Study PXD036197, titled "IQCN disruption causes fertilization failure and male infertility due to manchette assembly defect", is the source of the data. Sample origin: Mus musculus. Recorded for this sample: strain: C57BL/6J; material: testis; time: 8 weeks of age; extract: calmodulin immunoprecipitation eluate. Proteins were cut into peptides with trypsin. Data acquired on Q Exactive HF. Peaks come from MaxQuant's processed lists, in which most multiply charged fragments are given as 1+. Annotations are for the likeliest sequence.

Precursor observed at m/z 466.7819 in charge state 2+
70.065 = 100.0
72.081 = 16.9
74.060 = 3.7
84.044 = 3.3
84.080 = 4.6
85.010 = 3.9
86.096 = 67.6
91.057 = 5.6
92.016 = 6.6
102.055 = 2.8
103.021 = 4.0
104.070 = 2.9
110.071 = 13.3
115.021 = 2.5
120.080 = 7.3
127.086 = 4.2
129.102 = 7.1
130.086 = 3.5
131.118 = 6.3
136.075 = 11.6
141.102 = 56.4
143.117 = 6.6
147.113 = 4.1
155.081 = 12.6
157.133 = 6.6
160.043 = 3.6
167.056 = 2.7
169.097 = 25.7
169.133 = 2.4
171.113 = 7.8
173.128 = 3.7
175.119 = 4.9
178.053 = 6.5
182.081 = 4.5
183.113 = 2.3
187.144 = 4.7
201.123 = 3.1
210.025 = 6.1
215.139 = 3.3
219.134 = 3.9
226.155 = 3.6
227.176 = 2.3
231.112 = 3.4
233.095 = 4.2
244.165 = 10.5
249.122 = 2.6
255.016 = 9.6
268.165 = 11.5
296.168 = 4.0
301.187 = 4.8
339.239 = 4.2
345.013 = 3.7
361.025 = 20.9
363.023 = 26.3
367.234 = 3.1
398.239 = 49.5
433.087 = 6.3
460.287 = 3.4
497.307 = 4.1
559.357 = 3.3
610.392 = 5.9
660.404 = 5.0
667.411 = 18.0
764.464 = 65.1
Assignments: 147.11 -> y1 +K, 244.17 -> y2 +P, 301.19 -> y3 +G, 398.24 -> y4 +P, 497.31 -> y5 +V, 610.39 -> y6 +L, 667.41 -> y7 +G, 764.46 -> y8 +P, 169.10 -> b2 +PA, 129.10 -> y1-18, 130.09 -> y1-17, 226.16 -> y2-18, 141.10 -> a2, 127.09 -> int PG-28, 143.12 -> int GL-28, 155.08 -> int PG, 171.11 -> int GL, 268.17 -> int PGL, 367.23 -> int PGLV, 70.07 -> imm P, 72.08 -> imm V, 84.08 -> imm K-17, 86.10 -> imm L/I
Sequences that fit:
1) PAPGLVPGPK	very strong
Modified residues: none; Molecular formula: C44H73N11O11; Calculated mass: 931.5491 Da; Intensity explained: 68%; Bonds covered: 8 of 9; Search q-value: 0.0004; Measured neutral mass: 931.549 Da; Order not shown by the fragments: P1-A2